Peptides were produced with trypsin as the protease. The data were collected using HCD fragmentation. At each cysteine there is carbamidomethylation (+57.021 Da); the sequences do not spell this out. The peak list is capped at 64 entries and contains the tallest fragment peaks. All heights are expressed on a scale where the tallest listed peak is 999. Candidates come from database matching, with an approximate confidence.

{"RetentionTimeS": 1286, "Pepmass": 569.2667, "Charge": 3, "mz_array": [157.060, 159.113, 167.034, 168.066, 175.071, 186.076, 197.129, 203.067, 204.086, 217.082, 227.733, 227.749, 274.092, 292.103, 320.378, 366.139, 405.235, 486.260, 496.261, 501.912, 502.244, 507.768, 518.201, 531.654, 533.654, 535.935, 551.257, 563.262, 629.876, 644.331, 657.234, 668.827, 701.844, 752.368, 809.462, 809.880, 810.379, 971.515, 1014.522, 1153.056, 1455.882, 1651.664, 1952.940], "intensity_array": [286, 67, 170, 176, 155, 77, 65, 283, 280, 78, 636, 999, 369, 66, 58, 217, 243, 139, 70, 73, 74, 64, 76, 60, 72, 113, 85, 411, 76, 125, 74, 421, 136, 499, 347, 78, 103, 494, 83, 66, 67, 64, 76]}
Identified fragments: 175.071 -> a2+ | 203.067 -> b2+ | 501.912 -> y14+++ | 502.244 -> y14+++ isotope | 507.768 -> y9++ | 563.262 -> p-H2O+++ | 644.331 -> y12++ | 701.844 -> y13++ | 752.368 -> y14++ | 809.880 -> y15++ | 810.379 -> y15++ isotope | 1014.522 -> y9+
Top hit: SDTDSSVHVQVETSSK
Confidence: high, 90%
Modified residues: none; Theoretical neutral mass: 1704.7802 Da; Precursor mass error: -1.2 ppm; Matched intensity: 25%; Backbone bonds with an ion: 5 of 15; Residues the ladder does not order: S5-V7, H8-K16